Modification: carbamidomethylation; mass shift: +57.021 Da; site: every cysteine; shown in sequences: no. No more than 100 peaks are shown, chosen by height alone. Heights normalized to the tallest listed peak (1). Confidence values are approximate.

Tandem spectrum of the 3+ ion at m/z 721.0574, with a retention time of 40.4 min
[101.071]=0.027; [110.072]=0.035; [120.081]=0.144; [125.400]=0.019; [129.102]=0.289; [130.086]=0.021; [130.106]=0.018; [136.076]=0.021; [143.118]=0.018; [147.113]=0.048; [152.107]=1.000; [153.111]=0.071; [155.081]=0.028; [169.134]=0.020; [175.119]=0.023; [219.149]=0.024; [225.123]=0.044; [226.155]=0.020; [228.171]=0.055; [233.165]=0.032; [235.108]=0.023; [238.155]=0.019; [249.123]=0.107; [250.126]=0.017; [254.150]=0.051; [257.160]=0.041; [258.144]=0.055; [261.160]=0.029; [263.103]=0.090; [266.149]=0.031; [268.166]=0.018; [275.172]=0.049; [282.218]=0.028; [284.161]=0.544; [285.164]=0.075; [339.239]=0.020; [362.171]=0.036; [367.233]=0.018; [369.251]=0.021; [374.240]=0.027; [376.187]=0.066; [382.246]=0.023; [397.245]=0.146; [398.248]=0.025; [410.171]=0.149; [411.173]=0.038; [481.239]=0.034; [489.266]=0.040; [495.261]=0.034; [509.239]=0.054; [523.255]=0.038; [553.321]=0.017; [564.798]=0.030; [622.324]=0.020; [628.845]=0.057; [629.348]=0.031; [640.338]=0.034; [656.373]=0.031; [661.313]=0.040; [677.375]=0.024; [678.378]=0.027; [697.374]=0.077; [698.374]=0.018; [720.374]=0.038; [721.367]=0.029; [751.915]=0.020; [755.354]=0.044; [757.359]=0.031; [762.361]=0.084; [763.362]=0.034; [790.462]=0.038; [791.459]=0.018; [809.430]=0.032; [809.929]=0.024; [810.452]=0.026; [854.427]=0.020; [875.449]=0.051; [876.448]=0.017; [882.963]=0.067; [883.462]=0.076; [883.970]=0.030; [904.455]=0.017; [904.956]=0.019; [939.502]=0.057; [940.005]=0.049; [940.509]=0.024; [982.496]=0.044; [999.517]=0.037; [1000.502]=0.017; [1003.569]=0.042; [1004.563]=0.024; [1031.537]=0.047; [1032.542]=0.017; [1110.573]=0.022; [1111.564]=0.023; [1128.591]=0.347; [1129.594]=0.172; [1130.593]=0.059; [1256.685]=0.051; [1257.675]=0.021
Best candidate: SK(cr)IFDFVKPGVITGDDVQK, probability 0.99
Molecular formula: C100H157N23O30; Cleavages seen: 15 of 18; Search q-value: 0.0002; From protein: Fructose-bisphosphate aldolase class 2 (fbaA, P0AB72); Residues: 2-20; Species: Escherichia coli; Order not shown by the fragments: S1-K2, G10-V11, G14-D15
Peak assignments: 147.113 is y1, 275.172 is y2, 374.240 is y3, 489.266 is y4, 661.313 is y6, 762.361 is y7, 875.449 is y8, 1031.537 is y10, 1128.591 is y11, 564.798 is y11^2, 1256.685 is y12, 628.845 is y12^2, 678.378 is y13^2, 751.915 is y14^2, 809.430 is y15^2, 882.963 is y16^2, 939.502 is y17^2, 284.161 is b2, 397.245 is b3, 129.102 is y1-H2O, 130.086 is y1-NH3, 257.160 is y2-H2O, 258.144 is y2-NH3, 1110.573 is y11-H2O, 1111.564 is y11-NH3, 266.149 is b2-H2O, 999.517 is b18-NH3^2, 369.251 is a3, 155.081 is int PG, 226.155 is int KP, 228.171 is int VK, 233.165 is int IF-CO, 235.108 is int FD-CO, 254.150 is int PGV, 261.160 is int IF, 263.103 is int FD, 362.171 is int DFV, 367.233 is int PGVI, 376.187 is int IFD, 382.246 is int VKPG, 410.171 is int FDF, 509.239 is int FDFV, 523.255 is int IFDF, 101.071 is imm Q, 120.081 is imm F, 130.106 is y1-H2O+i, 285.164 is b2+i, 398.248 is b3+i, 411.173 is int FDF+i, 629.348 is y12^2+i, 763.362 is y7+i, 809.929 is y15^2+i, 876.448 is y8+i, 883.462 is y16^2+i, 883.970 is y16^2+2i, 940.005 is y17^2+i, 940.509 is y17^2+2i, 1032.542 is y10+i, 1129.594 is y11+i, 1130.593 is y11+2i

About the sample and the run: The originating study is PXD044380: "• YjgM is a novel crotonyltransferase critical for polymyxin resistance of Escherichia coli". The sample analysed here came from Escherichia coli. The study asks whether lysine crotonylation occurs in Escherichia coli and how the crotonyltransferase YjgM affects polymyxin resistance through crotonylation of PmrA. Crotonylated peptides were enriched from whole-cell protein digests and analysed by LC-MS/MS. Only one wild-type run is deposited here. Sample details: material: whole-cell protein; genotype: wild type; extract: crotonyl-lysine peptide enrichment. The enzyme used for digestion was trypsin. How were the spectra acquired? On Q Exactive, using HCD.